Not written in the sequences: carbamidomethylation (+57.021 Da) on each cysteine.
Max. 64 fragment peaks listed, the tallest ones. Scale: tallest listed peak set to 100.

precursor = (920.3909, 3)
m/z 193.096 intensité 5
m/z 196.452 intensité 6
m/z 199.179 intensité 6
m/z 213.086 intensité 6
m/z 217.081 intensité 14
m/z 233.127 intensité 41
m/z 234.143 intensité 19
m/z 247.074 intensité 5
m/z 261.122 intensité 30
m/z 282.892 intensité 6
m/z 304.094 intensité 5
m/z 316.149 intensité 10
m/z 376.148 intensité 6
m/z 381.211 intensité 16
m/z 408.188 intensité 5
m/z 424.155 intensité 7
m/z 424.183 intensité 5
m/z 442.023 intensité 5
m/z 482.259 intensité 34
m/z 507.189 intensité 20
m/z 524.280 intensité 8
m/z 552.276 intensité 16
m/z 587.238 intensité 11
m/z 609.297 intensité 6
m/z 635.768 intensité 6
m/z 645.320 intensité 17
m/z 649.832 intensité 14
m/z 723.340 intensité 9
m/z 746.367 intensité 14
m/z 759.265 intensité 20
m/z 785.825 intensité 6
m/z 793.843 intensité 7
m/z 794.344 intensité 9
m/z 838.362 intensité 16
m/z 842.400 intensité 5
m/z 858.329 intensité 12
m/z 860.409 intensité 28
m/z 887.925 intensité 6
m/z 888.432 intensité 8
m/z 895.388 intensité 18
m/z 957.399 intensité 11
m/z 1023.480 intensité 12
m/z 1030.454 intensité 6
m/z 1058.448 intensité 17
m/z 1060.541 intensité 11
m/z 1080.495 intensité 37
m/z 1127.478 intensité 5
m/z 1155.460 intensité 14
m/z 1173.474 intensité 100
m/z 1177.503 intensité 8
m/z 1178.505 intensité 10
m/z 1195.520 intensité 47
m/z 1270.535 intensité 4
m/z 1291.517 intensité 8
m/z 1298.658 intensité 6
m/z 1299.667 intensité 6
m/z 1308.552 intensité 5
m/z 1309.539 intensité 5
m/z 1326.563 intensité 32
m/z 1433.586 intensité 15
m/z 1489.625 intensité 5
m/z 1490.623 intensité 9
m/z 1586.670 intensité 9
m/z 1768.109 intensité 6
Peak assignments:
- 234.14: y2
- 381.21: y3
- 482.26: y4
- 645.32: y5
- 746.37: y6
- 860.41: y7
- 1023.48: y8
- 1080.50: y9
- 1195.52: y10
- 1326.56: y11
- 1489.63: y12
- 1586.67: y13
- 793.84: y13²⁺
- 217.08: b2
- 316.15: b3
- 552.28: b5
- 609.30: b6
- 723.34: b8
- 838.36: b9
- 895.39: b10
- 1058.45: b11
- 1173.47: b12
- 587.24: b12²⁺
- 1270.54: b13
- 635.77: b13²⁺
- 1433.59: b14
- 842.40: y7-H2O
- 1177.50: y10-H2O
- 1178.51: y10-NH3
- 1308.55: y11-H2O
- 1309.54: y11-NH3
- 1155.46: b12-H2O
- 524.28: a5
- 1030.45: a11
- 213.09: internal-DP
- 233.13: internal-PY-CO
- 247.07: internal-MD
- 261.12: internal-PY
- 304.09: internal-MDG
- 376.15: internal-YDP
- 507.19: internal-DPYM
- 794.34: y13²⁺ M+1
- 1490.62: y12 M+1
First choice: SEVVHGGGN[Deamidated]GYDPYMDGYNTYTFSK
P(correct): 0.99
Other possibilities: none
Elemental formula: C122H167N29O43S
Monoisotopic mass: 2758.1493 Da
Precursor error: +0.6 ppm
Explained intensity: 81%
Cleavages seen: 20 of 24
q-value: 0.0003
Protein match: Desmoplakin b (LOC115591463, A0A671W225)
Protein positions: 33-57
Protein's organism: Sparus aurata

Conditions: Material from Sparus aurata was analysed. Sample details: material: skin mucus; treatment: hypoxia. Cleavage enzyme: trypsin. The spectra were recorded on Q Exactive.